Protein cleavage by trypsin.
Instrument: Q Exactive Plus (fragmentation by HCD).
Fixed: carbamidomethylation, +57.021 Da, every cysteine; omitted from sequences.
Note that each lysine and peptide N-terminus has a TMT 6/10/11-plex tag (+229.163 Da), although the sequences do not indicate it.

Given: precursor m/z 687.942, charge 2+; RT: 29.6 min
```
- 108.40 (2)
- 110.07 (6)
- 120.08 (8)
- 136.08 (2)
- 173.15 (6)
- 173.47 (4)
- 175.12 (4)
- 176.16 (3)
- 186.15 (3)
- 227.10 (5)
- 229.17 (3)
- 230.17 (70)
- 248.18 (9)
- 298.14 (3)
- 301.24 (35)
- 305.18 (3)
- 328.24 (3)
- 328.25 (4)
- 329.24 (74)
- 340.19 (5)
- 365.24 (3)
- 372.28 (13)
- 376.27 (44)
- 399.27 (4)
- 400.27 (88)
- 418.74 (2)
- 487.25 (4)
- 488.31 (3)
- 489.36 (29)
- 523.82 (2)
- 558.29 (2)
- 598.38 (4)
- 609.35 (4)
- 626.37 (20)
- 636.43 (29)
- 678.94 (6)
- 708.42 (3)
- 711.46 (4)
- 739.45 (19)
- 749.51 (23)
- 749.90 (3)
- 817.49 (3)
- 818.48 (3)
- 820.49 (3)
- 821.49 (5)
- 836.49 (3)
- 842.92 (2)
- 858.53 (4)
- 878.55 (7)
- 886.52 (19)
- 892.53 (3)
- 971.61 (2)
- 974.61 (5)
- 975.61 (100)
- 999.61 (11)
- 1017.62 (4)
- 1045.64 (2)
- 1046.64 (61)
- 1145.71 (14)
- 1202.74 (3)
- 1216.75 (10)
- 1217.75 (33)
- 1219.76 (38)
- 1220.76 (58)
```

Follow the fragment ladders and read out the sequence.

For precursor m/z 687.942 and charge 2+: neutral mass 1373.869 Da.

With water plus a proton (19.018) as the starting point, the y ladder from the C-terminus reads:
y1 376.27: +357.25 = K(+229.16)
y2 489.36: +113.09 = L/I
y3 636.43: +147.07 = F
y4 749.51: +113.08 = L/I
y5 878.55: +129.04 = E
y6 975.61: +97.06 = P
y7 1046.64: +71.03 = A
Going from the last y ion to the whole peptide (MH+): 328.24 = V with the terminal +229.16

With a proton (1.007) as the starting point, the b ladder from the N-terminus reads:
b1 329.24: +328.23 = V with the terminal +229.16
b2 400.27: +71.03 = A
b4 626.37: +226.10 = a gap that may be E + P (this step gives no order)
b5 739.45: +113.08 = L/I
b6 886.52: +147.07 = F
b7 999.61: +113.09 = L/I
MH+ less water exceeds the last b ion by 357.26, corresponding to K(+229.16)

matched_peptide = VAPELFLK; calculated_mass = 1373.869 Da. The masses do not tell L from I, so that choice is not read from the ladders.

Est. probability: 99%
Labelled peaks: 120.08 [immonium F], 227.10 [PE internal], 230.17 [tag ion], 298.14 [APE internal], 301.24 [a1], 329.24 [b1], 340.19 [PEL internal], 372.28 [a2], 376.27 [y1], 400.27 [b2], 487.25 [PELF internal], 488.31 [y6++], 489.36 [y2], 523.82 [y7++], 598.38 [a4], 626.37 [b4], 636.43 [y3], 678.94 [precursor-H2O++], 711.46 [a5], 739.45 [b5], 749.51 [y4], 858.53 [a6], 878.55 [y5], 886.52 [b6], 971.61 [a7], 975.61 [y6], 999.61 [b7], 1046.64 [y7]